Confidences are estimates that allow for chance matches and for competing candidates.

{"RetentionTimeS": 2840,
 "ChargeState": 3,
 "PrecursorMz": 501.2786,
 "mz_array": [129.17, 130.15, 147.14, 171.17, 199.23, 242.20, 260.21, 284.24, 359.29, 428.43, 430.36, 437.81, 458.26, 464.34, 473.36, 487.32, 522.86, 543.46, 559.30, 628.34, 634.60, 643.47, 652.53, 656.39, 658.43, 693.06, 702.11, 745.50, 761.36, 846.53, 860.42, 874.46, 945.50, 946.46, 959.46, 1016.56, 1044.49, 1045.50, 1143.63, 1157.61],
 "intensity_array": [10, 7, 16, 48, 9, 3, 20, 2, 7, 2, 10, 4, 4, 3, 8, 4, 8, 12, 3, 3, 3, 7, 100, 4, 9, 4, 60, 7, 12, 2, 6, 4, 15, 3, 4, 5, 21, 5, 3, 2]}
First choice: VVGRDETSDLAVLK
Match probability: 0.99
Alternative assignments: none in contention
Mods: none
Formula: C64H112N18O23
Monoisotopic mass: 1500.8148 Da
Explained intensity: 73%
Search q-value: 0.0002
Observed mass: 1500.814 Da
Order not fixed by the main ion series: G3-E6
Interpreted peaks: y1-H2O (129.17), y1 (147.14), a2 (171.17), b2 (199.23), y2-H2O (242.20), y2 (260.21), y3 (359.29), y4 (430.36), y5 (543.46), a6 (628.34), y12-H2O++ (643.47), y12++ (652.53), b6 (656.39), y6 (658.43), y13-H2O++ (693.06), y13++ (702.11), y7 (745.50), y8 (846.53), b9 (959.46), b11 (1143.63)

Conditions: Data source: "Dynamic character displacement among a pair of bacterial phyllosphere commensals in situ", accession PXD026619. The study covers Rhizobium sp. Leaf68 and Sphingomonas sp. Leaf257. The protease used was trypsin. The fragmentation method was HCD, and the measurements were made on Orbitrap Fusion. Fragment tolerance: 0.5 m/z.